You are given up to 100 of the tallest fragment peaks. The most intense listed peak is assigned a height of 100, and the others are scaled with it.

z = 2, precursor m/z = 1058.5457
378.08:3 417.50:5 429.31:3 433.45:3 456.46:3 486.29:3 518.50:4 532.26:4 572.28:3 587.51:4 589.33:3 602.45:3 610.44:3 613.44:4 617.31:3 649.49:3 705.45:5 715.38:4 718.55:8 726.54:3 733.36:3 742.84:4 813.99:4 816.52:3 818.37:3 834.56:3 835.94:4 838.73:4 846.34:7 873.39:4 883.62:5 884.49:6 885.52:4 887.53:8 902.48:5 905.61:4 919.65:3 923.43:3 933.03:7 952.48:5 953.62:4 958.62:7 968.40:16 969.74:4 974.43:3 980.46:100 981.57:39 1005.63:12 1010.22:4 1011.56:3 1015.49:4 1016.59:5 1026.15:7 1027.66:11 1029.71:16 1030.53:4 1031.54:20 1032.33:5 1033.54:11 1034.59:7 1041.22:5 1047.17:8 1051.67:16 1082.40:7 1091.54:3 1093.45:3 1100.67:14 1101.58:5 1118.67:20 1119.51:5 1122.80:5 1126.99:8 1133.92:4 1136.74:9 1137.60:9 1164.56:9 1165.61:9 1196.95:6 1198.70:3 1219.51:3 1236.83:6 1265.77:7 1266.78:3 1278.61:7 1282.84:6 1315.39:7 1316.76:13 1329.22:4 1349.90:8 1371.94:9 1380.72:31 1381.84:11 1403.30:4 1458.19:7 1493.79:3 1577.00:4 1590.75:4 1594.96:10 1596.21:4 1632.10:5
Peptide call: YASSITIDTLAPSFTSAATAK (0.90)
Modifications: none
Elemental formula: C94H150N22O33
Error: +1.6 ppm
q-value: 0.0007
Marked peaks:
y7: 649.49
b7-H2O: 718.55
y9: 883.62
b9: 952.48
y10: 980.46
y10 iso1: 981.57
y11-H2O: 1033.54
y11: 1051.67
b11-H2O: 1118.67
b11-H2O iso1: 1119.51
b11: 1136.74
b11 iso1: 1137.60
y12: 1164.56
y13: 1265.77
y13 iso1: 1266.78
y14: 1380.72
y14 iso1: 1381.84
y15: 1493.79
y16: 1594.96

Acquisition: Species listed for the study: Bathymodiolus thermophilus and Bathymodiolus azoricus. Sample details: material: gill tissue. The proteins were cleaved with trypsin. Fragment masses are of low resolution, good to about 0.5 m/z.